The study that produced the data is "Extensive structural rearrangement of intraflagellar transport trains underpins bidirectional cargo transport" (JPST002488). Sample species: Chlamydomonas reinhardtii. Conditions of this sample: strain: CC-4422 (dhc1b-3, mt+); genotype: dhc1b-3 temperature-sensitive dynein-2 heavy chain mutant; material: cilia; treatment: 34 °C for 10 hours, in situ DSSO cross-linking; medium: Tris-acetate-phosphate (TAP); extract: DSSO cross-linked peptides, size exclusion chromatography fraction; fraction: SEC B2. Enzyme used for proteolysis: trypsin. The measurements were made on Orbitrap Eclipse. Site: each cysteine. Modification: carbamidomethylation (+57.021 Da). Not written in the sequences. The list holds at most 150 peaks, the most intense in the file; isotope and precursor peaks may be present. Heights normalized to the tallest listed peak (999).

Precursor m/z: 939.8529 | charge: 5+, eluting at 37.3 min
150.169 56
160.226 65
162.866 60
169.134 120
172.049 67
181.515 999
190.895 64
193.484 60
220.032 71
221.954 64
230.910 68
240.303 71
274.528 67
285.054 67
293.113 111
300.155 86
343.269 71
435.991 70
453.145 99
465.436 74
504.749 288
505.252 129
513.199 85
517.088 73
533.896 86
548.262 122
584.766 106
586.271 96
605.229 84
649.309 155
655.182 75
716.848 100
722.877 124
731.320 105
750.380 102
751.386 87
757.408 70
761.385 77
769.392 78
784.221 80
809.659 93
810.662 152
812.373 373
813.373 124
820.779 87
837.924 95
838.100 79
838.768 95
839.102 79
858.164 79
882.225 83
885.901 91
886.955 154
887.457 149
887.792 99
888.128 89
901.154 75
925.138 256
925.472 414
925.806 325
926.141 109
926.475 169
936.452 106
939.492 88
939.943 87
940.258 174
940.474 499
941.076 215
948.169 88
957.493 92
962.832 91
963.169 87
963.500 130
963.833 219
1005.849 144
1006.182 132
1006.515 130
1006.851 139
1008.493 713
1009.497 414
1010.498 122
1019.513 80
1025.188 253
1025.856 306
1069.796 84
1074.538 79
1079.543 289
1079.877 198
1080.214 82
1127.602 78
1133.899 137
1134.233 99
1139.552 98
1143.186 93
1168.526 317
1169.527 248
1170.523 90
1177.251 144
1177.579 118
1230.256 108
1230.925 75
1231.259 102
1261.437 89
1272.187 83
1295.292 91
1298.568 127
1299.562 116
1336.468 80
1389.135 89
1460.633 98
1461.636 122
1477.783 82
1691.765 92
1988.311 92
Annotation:
y8	1008.493
b25³⁺ M+1	925.472
y8 M+1	1009.497
y6	812.373
b25³⁺ M+2	925.806
y9	1168.526
y8²⁺	504.749
b25³⁺	925.138
y9 M+1	1169.527
b26³⁺ M+3	963.833
y5	649.309
b16²⁺	886.955
b16²⁺ M+1	887.457
b27³⁺	1005.849
b27³⁺ M+3	1006.851
b27³⁺ M+1	1006.182
b26³⁺ M+2	963.500
b27³⁺ M+2	1006.515
y8²⁺ M+1	505.252
y6 M+1	813.373
y11 M+1	1461.636
y4	548.262
y8 M+2	1010.498
b25³⁺ M+3	926.141
y9²⁺	584.766
precursor-NH3⁵⁺	936.452
b13²⁺	716.848
int. YEC	453.145
y11	1460.633
b34³⁺	1295.292
b26³⁺	962.832
y9 M+2	1170.523
b26³⁺ M+1	963.169
int. LEG	300.155
int. EGYY	513.199
b23³⁺	838.100
Peptide: DSKPNELHPAM(+15.99)PVLQVKPVTADQFNLEGYYECPVYTNMQR - 90%
Precursor error: +0.8 ppm
Intensity explained: 42%
Backbone bonds with an ion: 12 of 39
Order not fixed by the main ion series: D1-V13, L14-V16, K17-Q23, F24-N25, G28-Y29, Y30-E31, P33-V34, N37-R40